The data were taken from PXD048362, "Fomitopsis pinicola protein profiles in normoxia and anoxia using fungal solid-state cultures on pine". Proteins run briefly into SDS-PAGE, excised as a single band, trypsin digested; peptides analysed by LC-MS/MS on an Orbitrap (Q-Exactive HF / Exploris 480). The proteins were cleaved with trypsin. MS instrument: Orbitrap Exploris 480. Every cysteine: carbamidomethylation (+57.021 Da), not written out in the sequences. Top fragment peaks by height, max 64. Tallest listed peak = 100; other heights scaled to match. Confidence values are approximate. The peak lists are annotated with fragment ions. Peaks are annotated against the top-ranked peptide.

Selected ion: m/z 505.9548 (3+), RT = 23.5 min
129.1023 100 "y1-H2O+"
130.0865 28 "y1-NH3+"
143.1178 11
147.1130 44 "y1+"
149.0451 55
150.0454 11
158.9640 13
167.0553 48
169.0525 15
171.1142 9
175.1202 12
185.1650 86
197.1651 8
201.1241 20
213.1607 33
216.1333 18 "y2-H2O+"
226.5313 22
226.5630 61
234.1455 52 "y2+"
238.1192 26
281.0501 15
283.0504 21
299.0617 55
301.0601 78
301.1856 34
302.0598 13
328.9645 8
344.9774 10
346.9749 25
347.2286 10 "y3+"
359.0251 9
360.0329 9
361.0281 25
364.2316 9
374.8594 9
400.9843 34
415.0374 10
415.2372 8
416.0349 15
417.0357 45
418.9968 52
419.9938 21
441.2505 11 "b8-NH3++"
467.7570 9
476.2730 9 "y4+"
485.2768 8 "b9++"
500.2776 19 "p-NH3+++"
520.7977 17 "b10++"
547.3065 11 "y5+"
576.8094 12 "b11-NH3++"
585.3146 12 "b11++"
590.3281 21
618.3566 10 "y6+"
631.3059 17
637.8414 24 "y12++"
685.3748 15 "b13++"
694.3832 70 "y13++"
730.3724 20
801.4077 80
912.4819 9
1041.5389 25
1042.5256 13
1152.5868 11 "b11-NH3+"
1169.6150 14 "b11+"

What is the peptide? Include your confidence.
{"KLDRLNASAAELSK": "firm"}

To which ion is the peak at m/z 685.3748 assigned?
m/z 685.3748 represents b13++, namely the first 13 residues (KLDRLNASAAELS), charge 2+.

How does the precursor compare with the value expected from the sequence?
A theoretical m/z of 505.9545 puts the error at +0.6 ppm.

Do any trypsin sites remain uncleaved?
2 skipped, after K1 and R4.

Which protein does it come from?
2,4-dienoyl-CoA reductase [(3E)-enoyl-CoA-producing] (FOMPIDRAFT_161638, S8DT14, Fomitopsis schrenkii), residues 57 to 70.